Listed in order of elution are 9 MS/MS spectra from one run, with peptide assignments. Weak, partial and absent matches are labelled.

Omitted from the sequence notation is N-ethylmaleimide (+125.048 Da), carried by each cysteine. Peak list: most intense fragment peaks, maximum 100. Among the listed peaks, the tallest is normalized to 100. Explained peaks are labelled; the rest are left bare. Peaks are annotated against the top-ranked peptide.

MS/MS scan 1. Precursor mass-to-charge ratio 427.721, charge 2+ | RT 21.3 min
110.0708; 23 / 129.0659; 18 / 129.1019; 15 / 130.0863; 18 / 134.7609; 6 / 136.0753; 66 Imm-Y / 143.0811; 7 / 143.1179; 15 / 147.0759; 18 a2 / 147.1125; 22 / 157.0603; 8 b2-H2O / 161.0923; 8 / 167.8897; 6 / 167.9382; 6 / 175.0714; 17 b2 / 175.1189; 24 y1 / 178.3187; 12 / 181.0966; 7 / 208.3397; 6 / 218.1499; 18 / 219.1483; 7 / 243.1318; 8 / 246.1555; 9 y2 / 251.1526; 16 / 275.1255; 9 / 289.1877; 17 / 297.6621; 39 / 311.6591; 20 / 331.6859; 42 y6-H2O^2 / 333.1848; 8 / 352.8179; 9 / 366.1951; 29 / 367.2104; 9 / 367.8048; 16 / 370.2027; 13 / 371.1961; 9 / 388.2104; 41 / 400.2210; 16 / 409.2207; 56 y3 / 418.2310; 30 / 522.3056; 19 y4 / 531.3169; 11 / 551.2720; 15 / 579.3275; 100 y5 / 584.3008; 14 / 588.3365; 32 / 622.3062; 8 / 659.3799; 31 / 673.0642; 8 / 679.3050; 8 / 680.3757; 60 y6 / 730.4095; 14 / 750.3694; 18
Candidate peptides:
1) SSTGLYAR: 95%
Elemental formula: C36H59N11O13; Neutral mass: 853.427 Da
Likely interfering peptide: LHHYAAGIEAAK, 3+, precursor 427.56. Ions: 147.11 y1, 218.15 y2, 251.15 b2, 289.19 y3, 388.21 b3, 418.23 y4, 531.32 y5, 551.27 b4, 588.34 y6, 730.41 y8, 750.37 b7

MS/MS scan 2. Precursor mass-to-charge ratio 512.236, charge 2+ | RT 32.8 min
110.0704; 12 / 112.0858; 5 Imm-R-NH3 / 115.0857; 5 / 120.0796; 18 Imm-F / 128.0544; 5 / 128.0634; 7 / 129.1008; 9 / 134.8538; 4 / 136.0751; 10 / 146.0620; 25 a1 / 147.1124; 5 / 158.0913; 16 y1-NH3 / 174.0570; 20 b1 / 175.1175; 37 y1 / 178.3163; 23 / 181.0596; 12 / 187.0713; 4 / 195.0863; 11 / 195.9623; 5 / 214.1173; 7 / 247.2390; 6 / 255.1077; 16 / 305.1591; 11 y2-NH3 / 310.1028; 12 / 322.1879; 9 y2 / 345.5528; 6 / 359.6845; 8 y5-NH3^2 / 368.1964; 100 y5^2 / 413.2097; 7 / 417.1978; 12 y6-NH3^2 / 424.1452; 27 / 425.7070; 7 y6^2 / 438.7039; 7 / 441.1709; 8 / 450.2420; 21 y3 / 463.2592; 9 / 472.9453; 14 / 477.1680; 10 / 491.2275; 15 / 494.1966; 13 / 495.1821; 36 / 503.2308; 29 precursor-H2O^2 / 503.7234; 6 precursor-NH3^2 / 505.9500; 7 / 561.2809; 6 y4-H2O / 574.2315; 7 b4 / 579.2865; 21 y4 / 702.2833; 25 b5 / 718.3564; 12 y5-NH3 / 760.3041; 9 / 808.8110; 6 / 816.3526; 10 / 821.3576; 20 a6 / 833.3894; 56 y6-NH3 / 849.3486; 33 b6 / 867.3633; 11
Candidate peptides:
1) (+42.01)-MDREQFR: 95%
Elemental formula: C42H66N14O14S; Neutral mass: 1022.457 Da

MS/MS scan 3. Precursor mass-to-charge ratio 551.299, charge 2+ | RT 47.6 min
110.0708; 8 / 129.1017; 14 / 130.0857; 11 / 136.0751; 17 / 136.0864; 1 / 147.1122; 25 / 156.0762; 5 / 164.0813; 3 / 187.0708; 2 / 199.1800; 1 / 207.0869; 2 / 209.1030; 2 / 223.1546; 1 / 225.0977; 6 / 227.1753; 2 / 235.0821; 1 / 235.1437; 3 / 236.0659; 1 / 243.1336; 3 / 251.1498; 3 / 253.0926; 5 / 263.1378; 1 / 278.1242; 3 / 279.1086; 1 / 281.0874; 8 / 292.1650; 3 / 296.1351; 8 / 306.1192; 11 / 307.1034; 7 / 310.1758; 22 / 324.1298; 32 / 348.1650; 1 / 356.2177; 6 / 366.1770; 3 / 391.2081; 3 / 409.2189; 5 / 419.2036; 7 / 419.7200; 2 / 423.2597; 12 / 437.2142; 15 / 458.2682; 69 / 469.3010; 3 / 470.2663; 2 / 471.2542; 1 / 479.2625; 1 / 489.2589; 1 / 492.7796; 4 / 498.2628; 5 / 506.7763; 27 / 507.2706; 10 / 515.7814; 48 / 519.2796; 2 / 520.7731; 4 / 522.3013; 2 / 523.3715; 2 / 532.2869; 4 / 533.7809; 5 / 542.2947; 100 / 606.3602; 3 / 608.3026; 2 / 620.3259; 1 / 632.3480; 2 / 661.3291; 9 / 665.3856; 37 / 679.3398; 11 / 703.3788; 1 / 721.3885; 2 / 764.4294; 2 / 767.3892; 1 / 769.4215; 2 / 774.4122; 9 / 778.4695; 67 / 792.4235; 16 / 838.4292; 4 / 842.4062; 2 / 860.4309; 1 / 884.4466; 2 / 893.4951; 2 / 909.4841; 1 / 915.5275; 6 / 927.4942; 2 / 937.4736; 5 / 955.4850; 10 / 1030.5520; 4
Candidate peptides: unknown
Neutral mass: 1100.583 Da

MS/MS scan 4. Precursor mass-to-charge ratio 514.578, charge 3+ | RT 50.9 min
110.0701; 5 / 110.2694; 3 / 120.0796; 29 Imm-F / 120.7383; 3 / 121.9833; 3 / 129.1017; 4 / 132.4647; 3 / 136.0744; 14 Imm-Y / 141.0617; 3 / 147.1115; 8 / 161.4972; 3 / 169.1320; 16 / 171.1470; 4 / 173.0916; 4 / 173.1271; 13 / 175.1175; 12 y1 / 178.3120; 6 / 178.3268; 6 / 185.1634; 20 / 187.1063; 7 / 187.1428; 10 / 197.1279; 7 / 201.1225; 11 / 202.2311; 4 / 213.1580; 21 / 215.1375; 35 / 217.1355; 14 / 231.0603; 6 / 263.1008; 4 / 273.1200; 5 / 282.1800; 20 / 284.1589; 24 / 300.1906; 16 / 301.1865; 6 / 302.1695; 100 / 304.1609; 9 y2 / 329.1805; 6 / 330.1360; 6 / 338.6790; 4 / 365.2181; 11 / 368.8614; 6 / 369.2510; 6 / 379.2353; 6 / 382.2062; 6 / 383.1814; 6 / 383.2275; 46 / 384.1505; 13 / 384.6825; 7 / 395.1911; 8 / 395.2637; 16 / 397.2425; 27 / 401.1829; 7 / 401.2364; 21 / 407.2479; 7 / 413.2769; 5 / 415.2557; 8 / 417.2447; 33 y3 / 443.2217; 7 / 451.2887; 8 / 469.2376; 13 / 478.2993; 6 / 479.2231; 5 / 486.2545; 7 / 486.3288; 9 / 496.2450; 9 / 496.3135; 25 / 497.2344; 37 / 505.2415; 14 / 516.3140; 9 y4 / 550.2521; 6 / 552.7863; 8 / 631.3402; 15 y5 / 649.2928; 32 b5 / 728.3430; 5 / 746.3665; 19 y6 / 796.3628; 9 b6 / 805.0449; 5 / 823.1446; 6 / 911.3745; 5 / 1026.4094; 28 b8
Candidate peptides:
1) AREEYFDDVIER: 98%
Elemental formula: C67H100N18O24; Neutral mass: 1540.712 Da

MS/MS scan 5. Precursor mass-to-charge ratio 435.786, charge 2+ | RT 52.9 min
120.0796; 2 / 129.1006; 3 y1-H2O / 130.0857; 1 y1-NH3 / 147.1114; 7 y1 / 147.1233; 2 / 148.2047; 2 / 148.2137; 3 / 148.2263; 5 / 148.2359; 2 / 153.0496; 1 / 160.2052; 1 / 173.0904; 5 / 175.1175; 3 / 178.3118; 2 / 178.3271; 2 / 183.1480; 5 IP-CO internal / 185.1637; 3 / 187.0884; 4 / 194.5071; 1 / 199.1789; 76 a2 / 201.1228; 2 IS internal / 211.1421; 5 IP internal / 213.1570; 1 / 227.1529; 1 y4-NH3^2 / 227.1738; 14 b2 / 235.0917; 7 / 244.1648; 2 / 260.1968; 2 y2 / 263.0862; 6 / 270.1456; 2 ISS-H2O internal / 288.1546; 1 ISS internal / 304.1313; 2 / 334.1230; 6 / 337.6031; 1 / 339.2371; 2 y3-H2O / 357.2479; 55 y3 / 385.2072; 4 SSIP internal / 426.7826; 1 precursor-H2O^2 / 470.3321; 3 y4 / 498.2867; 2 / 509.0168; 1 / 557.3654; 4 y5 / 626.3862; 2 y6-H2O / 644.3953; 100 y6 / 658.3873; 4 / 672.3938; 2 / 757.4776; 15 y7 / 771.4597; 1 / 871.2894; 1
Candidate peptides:
1) LISSIPIK: 99%
Elemental formula: C41H75N9O11; Neutral mass: 869.557 Da

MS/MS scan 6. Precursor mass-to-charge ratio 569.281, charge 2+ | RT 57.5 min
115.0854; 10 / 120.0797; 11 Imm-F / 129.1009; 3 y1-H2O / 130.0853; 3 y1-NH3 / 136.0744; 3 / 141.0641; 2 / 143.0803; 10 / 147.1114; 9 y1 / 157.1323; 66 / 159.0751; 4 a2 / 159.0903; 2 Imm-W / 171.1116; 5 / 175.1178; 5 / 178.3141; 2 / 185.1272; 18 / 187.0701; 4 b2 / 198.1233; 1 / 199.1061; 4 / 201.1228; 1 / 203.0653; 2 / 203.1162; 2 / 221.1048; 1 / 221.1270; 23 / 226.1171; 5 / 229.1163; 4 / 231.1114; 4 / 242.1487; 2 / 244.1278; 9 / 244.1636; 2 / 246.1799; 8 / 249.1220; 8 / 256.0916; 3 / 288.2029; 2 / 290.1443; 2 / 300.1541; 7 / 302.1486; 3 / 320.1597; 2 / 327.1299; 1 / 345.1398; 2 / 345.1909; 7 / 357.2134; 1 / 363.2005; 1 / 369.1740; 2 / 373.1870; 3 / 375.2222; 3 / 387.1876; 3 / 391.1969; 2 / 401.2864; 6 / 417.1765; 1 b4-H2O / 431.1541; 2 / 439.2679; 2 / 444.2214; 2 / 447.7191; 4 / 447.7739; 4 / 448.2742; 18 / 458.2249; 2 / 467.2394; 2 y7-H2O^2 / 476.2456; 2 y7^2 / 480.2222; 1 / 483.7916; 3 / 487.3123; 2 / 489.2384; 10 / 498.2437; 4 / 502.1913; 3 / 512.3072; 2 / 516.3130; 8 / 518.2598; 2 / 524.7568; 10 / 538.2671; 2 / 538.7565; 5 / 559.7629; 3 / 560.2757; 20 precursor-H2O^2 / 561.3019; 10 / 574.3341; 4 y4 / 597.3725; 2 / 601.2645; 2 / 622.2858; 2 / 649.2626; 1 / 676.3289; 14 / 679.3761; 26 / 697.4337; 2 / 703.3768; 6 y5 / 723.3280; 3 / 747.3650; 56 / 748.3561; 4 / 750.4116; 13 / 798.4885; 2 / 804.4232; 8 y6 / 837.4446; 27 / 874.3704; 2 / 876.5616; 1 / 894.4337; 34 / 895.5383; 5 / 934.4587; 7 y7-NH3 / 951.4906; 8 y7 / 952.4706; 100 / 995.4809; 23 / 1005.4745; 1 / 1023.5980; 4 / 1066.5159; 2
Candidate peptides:
1) GEFTEWQIK: 75%
Neutral mass: 1136.547 Da

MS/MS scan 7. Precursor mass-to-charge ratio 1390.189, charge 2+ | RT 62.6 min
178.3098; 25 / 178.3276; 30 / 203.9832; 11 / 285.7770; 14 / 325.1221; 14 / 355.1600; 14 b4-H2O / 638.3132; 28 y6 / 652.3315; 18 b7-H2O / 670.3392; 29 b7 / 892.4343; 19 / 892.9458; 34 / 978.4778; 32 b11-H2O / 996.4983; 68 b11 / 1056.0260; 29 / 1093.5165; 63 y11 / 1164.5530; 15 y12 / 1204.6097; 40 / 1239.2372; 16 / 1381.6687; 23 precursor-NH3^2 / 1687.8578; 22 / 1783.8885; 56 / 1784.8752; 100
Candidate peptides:
1) SPSTPVTPASAPPPVGTAAPGSVDGFTGEK: 60%
Neutral mass: 2778.363 Da

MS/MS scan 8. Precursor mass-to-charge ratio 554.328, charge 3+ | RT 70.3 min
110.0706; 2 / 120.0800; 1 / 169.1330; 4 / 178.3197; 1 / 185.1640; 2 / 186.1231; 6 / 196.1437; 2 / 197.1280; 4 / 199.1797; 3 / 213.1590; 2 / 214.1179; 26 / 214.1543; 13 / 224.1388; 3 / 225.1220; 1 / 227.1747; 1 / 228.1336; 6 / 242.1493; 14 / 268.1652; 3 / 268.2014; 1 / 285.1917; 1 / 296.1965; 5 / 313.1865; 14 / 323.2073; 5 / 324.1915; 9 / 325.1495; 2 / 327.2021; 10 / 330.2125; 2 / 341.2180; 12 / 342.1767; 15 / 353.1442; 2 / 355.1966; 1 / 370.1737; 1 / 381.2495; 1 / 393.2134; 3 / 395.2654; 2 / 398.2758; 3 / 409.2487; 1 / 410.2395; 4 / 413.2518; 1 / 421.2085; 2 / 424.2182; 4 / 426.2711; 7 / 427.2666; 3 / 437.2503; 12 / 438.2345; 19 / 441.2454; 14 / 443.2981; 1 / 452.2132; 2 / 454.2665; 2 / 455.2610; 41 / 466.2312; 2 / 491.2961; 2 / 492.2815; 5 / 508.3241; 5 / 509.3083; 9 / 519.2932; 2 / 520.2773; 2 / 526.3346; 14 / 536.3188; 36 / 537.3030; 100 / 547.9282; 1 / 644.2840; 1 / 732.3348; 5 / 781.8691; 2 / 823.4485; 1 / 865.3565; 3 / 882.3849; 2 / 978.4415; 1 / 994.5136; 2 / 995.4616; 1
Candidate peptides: unidentified
Neutral mass: 1659.962 Da

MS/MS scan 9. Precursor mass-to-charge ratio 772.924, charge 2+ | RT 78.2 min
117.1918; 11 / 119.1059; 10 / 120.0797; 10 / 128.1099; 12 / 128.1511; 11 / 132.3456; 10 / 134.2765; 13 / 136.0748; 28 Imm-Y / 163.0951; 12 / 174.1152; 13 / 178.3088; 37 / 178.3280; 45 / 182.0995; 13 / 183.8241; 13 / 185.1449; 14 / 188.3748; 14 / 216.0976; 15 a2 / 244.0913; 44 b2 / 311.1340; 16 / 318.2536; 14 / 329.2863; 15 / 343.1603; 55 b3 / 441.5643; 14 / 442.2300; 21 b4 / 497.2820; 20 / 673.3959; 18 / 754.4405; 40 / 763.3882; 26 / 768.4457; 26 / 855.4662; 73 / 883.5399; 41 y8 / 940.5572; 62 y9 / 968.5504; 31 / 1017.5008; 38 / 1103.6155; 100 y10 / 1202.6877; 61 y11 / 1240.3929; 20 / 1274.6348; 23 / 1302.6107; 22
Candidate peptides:
1) NEVVYGPSALLNLR: 90%
Elemental formula: C69H113N19O21; Neutral mass: 1543.833 Da

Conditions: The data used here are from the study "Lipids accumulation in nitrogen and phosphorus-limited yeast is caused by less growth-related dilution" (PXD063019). Organisms in this study: Yarrowia lipolytica and Rhodotorula toruloides. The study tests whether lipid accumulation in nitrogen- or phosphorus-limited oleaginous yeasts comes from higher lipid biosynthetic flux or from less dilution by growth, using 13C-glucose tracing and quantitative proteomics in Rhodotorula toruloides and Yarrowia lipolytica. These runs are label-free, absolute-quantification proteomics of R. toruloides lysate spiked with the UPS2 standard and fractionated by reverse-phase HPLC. Sample details: strain: IFO0880; material: cells; method: label-free data-dependent acquisition, Orbitrap Fusion Lumos. The protein sample was treated with trypsin for digestion. Note that fragmentation was by HCD.